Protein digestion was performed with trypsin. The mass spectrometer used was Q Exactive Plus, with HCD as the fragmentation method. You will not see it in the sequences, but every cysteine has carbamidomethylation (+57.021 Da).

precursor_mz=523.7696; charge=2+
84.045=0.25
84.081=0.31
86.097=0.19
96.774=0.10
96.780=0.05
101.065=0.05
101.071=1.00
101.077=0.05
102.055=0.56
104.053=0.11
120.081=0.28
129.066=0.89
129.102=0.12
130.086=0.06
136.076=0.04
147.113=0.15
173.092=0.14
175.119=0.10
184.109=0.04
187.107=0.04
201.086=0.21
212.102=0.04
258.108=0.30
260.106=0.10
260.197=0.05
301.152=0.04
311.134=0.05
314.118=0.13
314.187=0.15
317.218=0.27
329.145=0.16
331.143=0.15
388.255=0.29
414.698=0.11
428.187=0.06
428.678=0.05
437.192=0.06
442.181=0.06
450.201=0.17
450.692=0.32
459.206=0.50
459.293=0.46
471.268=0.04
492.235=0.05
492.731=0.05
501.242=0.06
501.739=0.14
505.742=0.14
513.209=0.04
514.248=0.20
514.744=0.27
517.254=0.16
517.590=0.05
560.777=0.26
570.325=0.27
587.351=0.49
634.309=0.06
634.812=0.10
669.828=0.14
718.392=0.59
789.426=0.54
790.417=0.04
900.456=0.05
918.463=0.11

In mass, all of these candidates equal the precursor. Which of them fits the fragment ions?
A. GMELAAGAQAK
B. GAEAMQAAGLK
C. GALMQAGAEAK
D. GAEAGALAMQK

GAEAMQAAGLK (B). Counting the matched b and y ions gives 1 for A, 12 for B, 4 for C and 7 for D.

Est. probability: 99%
Fragment annotation: 84.045: immonium E-H2O; 84.081: immonium K-NH3; 86.097: immonium L/I; 101.071: a2+; 102.055: immonium E; 104.053: immonium M; 129.066: b2+; 129.102: y1-H2O+; 130.086: y1-NH3+; 147.113: y1+; 173.092: internal-AE-CO; 201.086: internal-AE; 258.108: b3+; 260.106: internal-MQ; 260.197: y2+; 301.152: a4+; 311.134: b4-H2O+; 317.218: y3+; 329.145: b4+; 331.143: internal-AMQ; 388.255: y4+; 459.293: y5+; 570.325: y6-NH3+; 587.351: y6+; 718.392: y7+; 789.426: y8+; 900.456: y9-H2O+; 918.463: y9+